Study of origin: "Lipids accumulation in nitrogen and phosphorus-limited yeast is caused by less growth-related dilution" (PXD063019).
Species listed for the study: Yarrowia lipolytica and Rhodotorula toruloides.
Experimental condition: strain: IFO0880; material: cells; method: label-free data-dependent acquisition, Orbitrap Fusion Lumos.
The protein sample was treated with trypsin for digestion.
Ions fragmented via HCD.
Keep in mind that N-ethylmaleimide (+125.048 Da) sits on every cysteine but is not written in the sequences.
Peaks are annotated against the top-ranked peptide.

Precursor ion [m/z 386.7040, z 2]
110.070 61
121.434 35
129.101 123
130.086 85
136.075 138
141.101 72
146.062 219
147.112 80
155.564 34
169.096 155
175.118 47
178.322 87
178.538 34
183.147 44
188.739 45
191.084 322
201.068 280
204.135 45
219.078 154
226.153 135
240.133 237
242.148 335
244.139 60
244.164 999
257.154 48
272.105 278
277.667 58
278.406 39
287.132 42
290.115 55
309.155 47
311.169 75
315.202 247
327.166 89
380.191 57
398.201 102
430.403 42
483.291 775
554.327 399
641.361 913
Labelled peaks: 129.101 (y1-H2O) | 130.086 (y1-NH3) | 141.101 (int(AP-CO)) | 147.112 (y1) | 169.096 (int(AP)) | 191.084 (a2) | 201.068 (b2-H2O) | 219.078 (b2) | 226.153 (y2-H2O) | 240.133 (int(APA)) | 242.148 (y5²⁺) | 244.164 (y2) | 272.105 (b3-H2O) | 277.667 (y6²⁺) | 290.115 (b3) | 311.169 (int(APAA)) | 315.202 (y3) | 327.166 (int(SAPA)) | 483.291 (y5) | 554.327 (y6) | 641.361 (y7)
Top candidate: MSAPAAPK, probability 0.99
PTMs: none; Monoisotopic mass: 771.3949 Da; Precursor mass error: -1.9 ppm; Bonds covered: 6 of 7; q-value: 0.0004; Residues whose order the peaks leave open: P4-A5